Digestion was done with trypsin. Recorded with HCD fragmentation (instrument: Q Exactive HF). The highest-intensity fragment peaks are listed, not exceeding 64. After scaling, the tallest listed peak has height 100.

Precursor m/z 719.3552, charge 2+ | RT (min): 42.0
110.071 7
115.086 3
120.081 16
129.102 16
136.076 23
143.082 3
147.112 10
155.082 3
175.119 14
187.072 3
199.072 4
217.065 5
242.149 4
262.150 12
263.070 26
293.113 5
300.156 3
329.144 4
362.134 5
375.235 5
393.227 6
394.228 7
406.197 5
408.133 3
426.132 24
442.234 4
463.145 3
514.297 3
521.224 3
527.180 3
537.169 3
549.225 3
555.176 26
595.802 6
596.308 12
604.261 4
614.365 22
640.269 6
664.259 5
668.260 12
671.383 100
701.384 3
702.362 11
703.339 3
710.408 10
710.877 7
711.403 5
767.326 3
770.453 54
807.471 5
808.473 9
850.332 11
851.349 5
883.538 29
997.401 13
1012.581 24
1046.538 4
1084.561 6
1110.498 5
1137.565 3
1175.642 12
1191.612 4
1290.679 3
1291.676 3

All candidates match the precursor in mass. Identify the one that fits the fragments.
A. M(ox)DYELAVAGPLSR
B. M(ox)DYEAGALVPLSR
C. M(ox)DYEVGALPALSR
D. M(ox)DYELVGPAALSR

Candidate D, M(ox)DYELVGPAALSR. Matched b and y ions stand at 12 for A, 10 for B, 10 for C and 15 for D.

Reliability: 0.99
Peak assignments: y1 175.119; y2 262.150; y3 375.235; y6 614.365; y7 671.383; y8 770.453; y9 883.538; y10 1012.581; y11 1175.642; y12 1290.679; b2 263.070; b3 426.132; b4 555.176; b5 668.260; b6 767.326; b2-CH4SO 199.072; b3-CH4SO 362.134; b4-H2O 537.169; b5-CH4SO 604.261; a4 527.180; a5 640.269; internal AA-CO 115.086; internal AA 143.082; internal GP 155.082; internal YE 293.113; internal YEL 406.197; internal DYEL 521.224; imm Y 136.076; y12+i 1291.676